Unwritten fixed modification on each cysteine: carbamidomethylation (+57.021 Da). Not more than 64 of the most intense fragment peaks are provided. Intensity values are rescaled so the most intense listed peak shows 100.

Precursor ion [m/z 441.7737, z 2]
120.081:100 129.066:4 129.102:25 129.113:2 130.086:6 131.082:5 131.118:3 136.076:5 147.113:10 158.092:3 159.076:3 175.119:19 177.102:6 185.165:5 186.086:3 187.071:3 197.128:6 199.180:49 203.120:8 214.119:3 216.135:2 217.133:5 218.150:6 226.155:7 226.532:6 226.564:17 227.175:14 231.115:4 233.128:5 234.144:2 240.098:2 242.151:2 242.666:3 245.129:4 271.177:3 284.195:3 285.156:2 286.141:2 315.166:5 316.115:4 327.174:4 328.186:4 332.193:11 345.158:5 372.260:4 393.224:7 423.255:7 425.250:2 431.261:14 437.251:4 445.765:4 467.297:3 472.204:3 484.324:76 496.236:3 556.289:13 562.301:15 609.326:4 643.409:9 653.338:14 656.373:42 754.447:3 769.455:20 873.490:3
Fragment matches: y4 484.324, a2 199.180, y6 656.373, y7 769.455, y1 175.119, b2 227.175, y2-NH3 271.177, y4++ 242.666, y1-NH3 158.092, y4-NH3 467.297, b3 284.195, int. LGD 286.141, imm(R) 129.113
Proposed peptide: ILGDPVLR
Probability: 0.95
Precursor mass error: -0.7 ppm
Share of listed intensity explained: 38%
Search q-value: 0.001
Protein's organism: Fervidobacterium pennivorans
Residues whose order the peaks leave open: P5-L7

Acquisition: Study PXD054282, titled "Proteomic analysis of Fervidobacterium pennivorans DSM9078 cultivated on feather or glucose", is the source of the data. Derived from Fervidobacterium pennivorans DSM 9078. The peptides result from digestion with trypsin. The data come from Orbitrap Exploris 480.